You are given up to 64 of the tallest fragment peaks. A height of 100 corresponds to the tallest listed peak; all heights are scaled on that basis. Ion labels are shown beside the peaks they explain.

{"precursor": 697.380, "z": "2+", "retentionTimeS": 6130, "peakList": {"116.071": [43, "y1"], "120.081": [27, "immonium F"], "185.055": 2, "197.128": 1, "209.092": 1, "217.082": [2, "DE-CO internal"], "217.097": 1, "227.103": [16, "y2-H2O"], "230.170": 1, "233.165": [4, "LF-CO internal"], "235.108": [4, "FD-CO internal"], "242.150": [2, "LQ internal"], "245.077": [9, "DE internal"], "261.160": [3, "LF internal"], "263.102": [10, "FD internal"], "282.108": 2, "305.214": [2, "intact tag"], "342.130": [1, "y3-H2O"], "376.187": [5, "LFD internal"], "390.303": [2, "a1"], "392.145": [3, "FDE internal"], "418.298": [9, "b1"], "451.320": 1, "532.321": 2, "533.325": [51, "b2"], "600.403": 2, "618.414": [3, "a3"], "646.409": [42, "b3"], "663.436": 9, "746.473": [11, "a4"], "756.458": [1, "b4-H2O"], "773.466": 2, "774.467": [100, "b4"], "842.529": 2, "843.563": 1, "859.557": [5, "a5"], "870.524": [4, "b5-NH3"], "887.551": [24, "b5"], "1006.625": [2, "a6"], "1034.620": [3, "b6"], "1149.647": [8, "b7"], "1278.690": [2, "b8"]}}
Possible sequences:
#1 [TMTpro]-LDLQLFDEP, 99%
Modified residues: a TMTpro tag on the N-terminus | Cleavages seen: 8 of 8 | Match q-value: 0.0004 | Protein: Intersectin-1 (Itsn1, Q9WVE9)

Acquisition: The specimen is from Rattus norvegicus. Sample conditions: material: hippocampus; time: aged (70 weeks old at start); tmt mix: ethanol gavage and water gavage rats; fraction: 23. The protein sample was treated with trypsin for digestion. Which instrument? Q Exactive HF.